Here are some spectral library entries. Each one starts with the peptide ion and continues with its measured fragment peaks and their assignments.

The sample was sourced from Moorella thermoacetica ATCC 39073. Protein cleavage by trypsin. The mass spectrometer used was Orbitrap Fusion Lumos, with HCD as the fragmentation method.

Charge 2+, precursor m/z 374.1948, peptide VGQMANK
110.071 32
129.102 69 = a2
130.086 17 = y1-NH3
147.113 50 = y1
157.097 17 = b2
158.092 25
167.080 5
169.059 9
173.091 9
175.119 83
178.233 5
178.251 27
181.109 25
186.087 33
201.085 5
203.083 5
204.133 11
209.104 44
226.119 21
228.105 6
229.125 5
243.144 8 = y2-H2O
244.128 15 = y2-NH3
246.156 59
246.183 8
258.142 5
261.156 49 = y2
262.137 21
270.973 5
285.009 19
285.155 7 = b3
286.009 29
287.008 25
287.140 10
288.007 13
297.154 13
298.137 6
300.098 5
315.167 16 = y3-NH3
317.129 22 = internal GQM
332.193 34 = y3
340.161 18
356.023 6
356.071 100
356.178 17
356.226 5
357.068 63
357.183 30
358.168 9
371.135 5
388.163 12 = internal GQMA
463.234 37 = y4
485.179 6
492.240 6
503.199 5
519.237 6
531.351 6
574.263 15 = y5-NH3
591.294 14 = y5
631.287 17 = y6-NH3
634.269 24
648.195 6
648.313 90 = y6
650.307 14
Certainty: 99%

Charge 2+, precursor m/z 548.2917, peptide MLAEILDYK
129.103 6 = y1-H2O
130.066 5
136.076 13 = imm(Y)
147.113 5 = y1
157.097 17
158.092 7
159.092 24
172.116 12
173.092 5
175.090 5
175.119 73
183.150 21
185.090 8
201.087 10
201.124 4
203.086 4
206.093 6
211.144 32
215.139 7
217.137 52 = a2
232.141 10
245.132 12 = b2
249.160 5
256.094 4
277.155 5
278.150 12
286.140 5
298.123 6
310.177 16 = y2
314.171 11
321.156 52
332.128 9
338.182 14
369.201 13
374.209 17
391.234 8
425.204 8 = y3
429.184 5
434.241 13
440.237 23
463.742 9
488.288 10
511.274 31
514.268 7
516.211 5
530.311 24
531.294 100
538.290 10 = y4
542.285 5
556.308 5
563.280 4
651.376 10 = y5
697.355 17
700.382 5
708.343 5
722.433 6
780.415 8 = y6
826.392 10
829.426 6
851.453 38 = y7
878.519 5
941.424 12
964.541 10 = y8
1012.462 17
Certainty: 99%

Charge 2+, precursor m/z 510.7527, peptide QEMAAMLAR
120.081 2
129.066 3
136.076 4
157.134 1 = internal LA-CO
158.093 3 = y1-NH3
167.082 3
175.092 6 = internal MA-CO
175.119 21 = y1
185.092 1
185.128 1 = internal LA
195.077 8
199.181 2
203.085 5 = internal MA
212.103 29
213.087 8
223.071 1
229.130 6 = y2-NH3
230.114 15 = a2
240.098 29 = b2-H2O
241.082 10 = b2-NH3
246.156 12 = y2
249.160 1
258.109 13 = b2
274.122 7 = internal MAA
278.114 2
296.124 4
316.169 3 = internal AML
342.215 5 = y3-NH3
344.127 2
354.112 3
359.241 21 = y3
371.139 9 = b3-H2O
372.123 39 = b3-NH3
387.208 3 = internal AAML
389.150 4 = b3
405.164 2 = internal MAAM
415.163 3
425.149 1
442.177 6 = b4-H2O
443.160 18 = b4-NH3
473.257 3 = y4-NH3
478.240 1
479.209 1
488.218 2
490.282 48 = y4
492.742 10
501.747 97 = parent-H2O 2+
513.214 6 = b5-H2O
514.198 8 = b5-NH3
544.292 2 = y5-NH3
561.319 87 = y5
615.340 2
632.356 90 = y6
644.254 6 = b6-H2O
695.349 1
744.390 2
746.371 2 = y7-NH3
757.339 3 = b7-H2O
763.397 100 = y7
763.517 2
794.416 3
828.376 1 = b8-H2O
874.429 2 = y8-H2O
892.439 15 = y8
Certainty: 99%

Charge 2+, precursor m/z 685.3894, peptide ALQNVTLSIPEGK
110.072 7
129.102 4 = y1-H2O
130.086 3 = y1-NH3
136.076 7
143.118 4
147.113 3 = y1
157.134 19 = a2
173.128 3 = internal VT-CO
175.119 9
178.237 3
178.256 5
185.129 10 = b2
186.124 4 = y2-H2O
199.107 3 = internal PE-CO
201.123 4 = internal VT
204.135 18 = y2
214.119 5 = internal NV
217.082 3
225.097 2
226.082 3
227.102 5 = internal PE
242.150 3 = internal LQ
243.109 8 = internal QN
245.077 3
254.150 3
284.124 4 = internal PEG
284.161 5 = internal TLS-H2O
297.156 5
302.171 3 = internal TLS
313.188 8 = b3
315.167 5 = y3-H2O
325.149 3
333.178 4 = y3
342.177 5 = internal QNV
356.193 3 = internal LQN
367.234 3
382.209 3
384.185 3
394.210 3
401.215 5
408.189 5
412.219 7 = y4-H2O
413.216 3
426.201 3
427.229 5 = b4
430.230 100 = y4
481.275 4
497.277 5
498.297 2
509.276 3 = b5-NH3
526.304 8 = b5
538.301 3
543.313 7 = y5
571.267 3
580.268 3
584.322 9 = y11-H2O 2+
630.345 16 = y6
663.321 3
743.433 9 = y7
844.478 30 = y8
871.507 5
943.555 7 = y9
1057.596 11 = y10
1168.613 3 = y11-NH3
Certainty: 99%

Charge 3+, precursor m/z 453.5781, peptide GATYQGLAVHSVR
120.081 3
129.102 10
130.087 3
136.076 89 = imm(Y)
145.098 4
147.113 6
158.092 4 = y1-NH3
173.092 3
173.129 3
175.119 5 = y1
185.165 3
186.087 7
207.113 100
211.144 4
213.160 3
226.119 6
226.156 4
228.134 14
235.108 24
237.123 7
243.145 4
244.129 7
244.165 6
249.160 9
249.643 3 = y4 2+
261.156 38
282.145 3
299.172 37 = internal QGL
322.233 4
325.230 6
331.185 3
339.241 3
340.243 8
345.181 3
361.219 4 = y3
367.234 4
374.240 13
384.263 4
412.255 4
413.214 3
419.747 2 = y8 2+
425.329 3
435.315 6
445.277 15
462.235 3
474.773 4 = y9-H2O 2+
475.267 7 = y9-NH3 2+
479.244 3
498.279 10 = y4
542.294 7
552.298 3
559.320 40
578.319 3
597.351 4 = y5
655.380 6
668.385 7 = y6
672.405 70
689.357 5
691.400 3
692.403 4
734.401 4
791.456 4
835.468 7
838.490 7 = y8
Certainty: 99%